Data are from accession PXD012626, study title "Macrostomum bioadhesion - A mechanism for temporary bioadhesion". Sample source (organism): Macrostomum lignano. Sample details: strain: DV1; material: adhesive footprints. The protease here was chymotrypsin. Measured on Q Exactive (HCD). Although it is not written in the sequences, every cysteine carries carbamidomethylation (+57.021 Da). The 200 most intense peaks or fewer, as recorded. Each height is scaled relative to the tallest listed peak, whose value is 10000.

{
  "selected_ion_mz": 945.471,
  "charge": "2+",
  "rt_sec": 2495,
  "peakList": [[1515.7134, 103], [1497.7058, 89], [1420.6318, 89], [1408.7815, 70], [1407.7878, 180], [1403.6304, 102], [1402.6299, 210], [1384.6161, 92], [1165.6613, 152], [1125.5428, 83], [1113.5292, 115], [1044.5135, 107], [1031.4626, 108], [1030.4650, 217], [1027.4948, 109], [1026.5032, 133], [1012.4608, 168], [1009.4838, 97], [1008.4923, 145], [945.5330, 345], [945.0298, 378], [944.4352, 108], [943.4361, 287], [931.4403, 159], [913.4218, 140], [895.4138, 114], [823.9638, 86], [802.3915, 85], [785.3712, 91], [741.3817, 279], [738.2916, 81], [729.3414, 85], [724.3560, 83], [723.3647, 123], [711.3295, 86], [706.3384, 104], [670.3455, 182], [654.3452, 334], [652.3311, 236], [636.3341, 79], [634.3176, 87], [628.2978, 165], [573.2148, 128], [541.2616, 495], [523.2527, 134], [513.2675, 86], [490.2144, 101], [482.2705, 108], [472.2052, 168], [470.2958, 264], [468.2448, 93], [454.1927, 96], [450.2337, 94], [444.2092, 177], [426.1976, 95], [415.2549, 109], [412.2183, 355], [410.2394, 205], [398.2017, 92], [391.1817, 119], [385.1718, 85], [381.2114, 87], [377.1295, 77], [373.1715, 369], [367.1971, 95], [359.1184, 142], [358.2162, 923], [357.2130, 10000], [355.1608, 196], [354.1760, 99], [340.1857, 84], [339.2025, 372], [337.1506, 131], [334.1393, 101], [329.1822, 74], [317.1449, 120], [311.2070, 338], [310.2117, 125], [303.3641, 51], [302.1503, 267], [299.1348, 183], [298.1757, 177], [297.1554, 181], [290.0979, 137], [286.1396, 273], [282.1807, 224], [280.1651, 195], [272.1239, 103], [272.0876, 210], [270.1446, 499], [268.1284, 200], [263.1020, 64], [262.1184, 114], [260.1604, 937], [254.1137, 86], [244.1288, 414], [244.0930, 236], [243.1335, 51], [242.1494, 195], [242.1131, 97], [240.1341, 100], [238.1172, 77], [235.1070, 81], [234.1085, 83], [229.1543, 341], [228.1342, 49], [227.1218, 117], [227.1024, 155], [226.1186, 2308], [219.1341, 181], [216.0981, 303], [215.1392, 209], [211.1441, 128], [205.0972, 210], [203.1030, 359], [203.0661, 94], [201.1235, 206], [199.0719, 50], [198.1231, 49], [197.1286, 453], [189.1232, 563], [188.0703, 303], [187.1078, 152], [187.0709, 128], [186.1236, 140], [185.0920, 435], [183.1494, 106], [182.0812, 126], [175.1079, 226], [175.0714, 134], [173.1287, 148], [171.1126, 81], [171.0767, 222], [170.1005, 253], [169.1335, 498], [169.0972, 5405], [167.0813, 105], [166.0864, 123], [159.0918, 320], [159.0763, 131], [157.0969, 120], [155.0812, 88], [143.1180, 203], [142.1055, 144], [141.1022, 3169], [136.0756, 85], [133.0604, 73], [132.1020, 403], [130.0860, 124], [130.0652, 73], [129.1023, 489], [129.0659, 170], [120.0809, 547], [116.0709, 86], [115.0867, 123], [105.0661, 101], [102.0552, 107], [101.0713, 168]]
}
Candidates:
  TTTSPSLNELSSDSLPAGL [very high, 99%]
Mods: none
Chemical formula: C79H132N20O33
Theoretical neutral mass: 1888.9266 Da
Neutral mass: 1888.927 Da
Residues the ladder does not order: T3-S4, P5-N8, S11-S14
Assignments: 357.2130 y(4); 226.1186 PAG internal; 260.1604 y(3); 358.2162 y(4) isotope; 189.1232 y(2); 541.2616 PSLNE internal; 185.0920 b(2)-H2O; 132.1020 y(1); 339.2025 y(4)-H2O; 373.1715 b(4)-H2O; 203.1030 b(2); 412.2183 PSLN internal; 654.3452 y(7)-H2O; 741.3817 y(8)-H2O; 286.1396 b(3)-H2O; 470.2958 y(5); 175.1079 a(2); 282.1807 LPA internal; 272.0876 SSD-H2O internal; 1402.6299 b(14)-H2O; 242.1494 y(3)-H2O; 280.1651 PSL-H2O internal; 670.3455 b(7)-H2O; 444.2092 SLNE internal; 298.1757 PSL internal; 931.4403 b(9); 913.4218 b(9)-H2O; 290.0979 SSD internal; 1026.5032 b(10)-H2O; 391.1817 b(4); 227.1218 PAG internal isotope; 102.0552 imm. E; 1044.5135 b(10); 1515.7134 b(15)-H2O; 272.1239 SPS internal; 1403.6304 b(14)-H2O isotope; 785.3712 b(8)-NH3; 1420.6318 b(14); 254.1137 SPS-H2O internal; 802.3915 b(8); 171.1126 y(2)-H2O; 377.1295 SSDS internal